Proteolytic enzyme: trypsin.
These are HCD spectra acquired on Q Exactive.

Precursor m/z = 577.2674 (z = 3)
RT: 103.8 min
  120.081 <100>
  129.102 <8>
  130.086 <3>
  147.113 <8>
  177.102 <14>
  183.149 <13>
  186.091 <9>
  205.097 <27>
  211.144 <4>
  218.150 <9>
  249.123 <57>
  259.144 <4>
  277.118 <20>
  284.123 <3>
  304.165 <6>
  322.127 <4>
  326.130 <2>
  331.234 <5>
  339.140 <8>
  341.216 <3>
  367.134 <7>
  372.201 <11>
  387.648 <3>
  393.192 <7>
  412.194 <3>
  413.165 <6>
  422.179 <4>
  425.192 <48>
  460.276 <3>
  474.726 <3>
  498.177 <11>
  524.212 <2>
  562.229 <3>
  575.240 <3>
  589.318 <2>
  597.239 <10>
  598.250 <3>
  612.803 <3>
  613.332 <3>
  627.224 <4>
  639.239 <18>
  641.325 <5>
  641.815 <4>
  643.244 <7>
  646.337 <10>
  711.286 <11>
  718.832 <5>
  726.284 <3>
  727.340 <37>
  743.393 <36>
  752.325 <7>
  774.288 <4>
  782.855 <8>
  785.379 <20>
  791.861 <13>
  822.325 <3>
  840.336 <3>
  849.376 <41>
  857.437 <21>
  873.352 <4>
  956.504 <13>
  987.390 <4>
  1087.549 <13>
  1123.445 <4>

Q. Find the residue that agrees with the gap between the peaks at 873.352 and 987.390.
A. The gap is 114.038, which matches asparagine (N), residue mass 114.043.

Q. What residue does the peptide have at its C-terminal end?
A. K, lysine.

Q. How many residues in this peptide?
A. 16 amino acid residues.

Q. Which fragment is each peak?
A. y1 (147.11), y2 (218.15), y3 (331.23), y4 (460.28), y5 (589.32), y6 (646.34), y7 (743.39), y7^2 (372.20), y8 (857.44), y9 (956.50), y10 (1087.55), y11^2 (612.80), y14^2 (727.34), y15^2 (791.86), b2 (277.12), b6 (643.24), b6^2 (322.13), b7 (774.29), b7^2 (387.65), b8 (873.35), b9 (987.39), y1-H2O (129.10), y1-NH3 (130.09), y14-NH3^2 (718.83), y15-H2O^2 (782.86), b11-H2O^2 (562.23), a2 (249.12), internal-PGE (284.12), internal-GHM (326.13), internal-GDGH (367.13), internal-PGEE (413.17), Imm-F (120.08)

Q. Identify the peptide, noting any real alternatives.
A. FEGDGHMVNPGEEIAK [secure]
Likely also present: GFVPIDDSM[Oxidation]R, charge 2, m/z 576.77; its peaks: b2 (205.10), b3 (304.17), y4 (524.21), y5 (639.24), y6 (752.33), y7 (849.38)